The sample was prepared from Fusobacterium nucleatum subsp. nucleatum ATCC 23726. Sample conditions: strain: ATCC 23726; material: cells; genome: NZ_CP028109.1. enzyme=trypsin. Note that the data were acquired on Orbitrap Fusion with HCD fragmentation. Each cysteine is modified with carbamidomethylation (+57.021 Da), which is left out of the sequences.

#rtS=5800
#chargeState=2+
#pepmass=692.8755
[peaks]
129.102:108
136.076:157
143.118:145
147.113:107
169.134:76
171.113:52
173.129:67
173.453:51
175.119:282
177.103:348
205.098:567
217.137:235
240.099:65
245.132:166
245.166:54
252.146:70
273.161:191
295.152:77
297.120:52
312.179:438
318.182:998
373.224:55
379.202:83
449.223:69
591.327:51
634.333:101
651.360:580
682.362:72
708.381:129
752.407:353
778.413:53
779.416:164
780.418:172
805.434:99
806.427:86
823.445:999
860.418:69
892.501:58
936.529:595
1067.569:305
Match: GFLMIATPLEHR
Assignment confidence: very strong
Modifications: none | Chemical formula: C63H101N17O16S | Calculated monoisotopic mass: 1383.7333 Da | Intensity explained: 74% | From protein: UDP-N-acetylmuramoylalanine--D-glutamate ligase (murD, D5RBB3) | Residues whose order the peaks leave open: G1-F2, P8-E10
Fragment matches:
  175.119 y1
  312.179 y2
  651.360 y5
  752.407 y6
  823.445 y7
  936.529 y8
  1067.569 y9
  205.098 b2
  318.182 b3
  449.223 b4
  295.152 y2-NH3
  634.333 y5-NH3
  805.434 y7-H2O
  177.103 a2
  217.137 int(LM-CO)
  245.132 int(LM)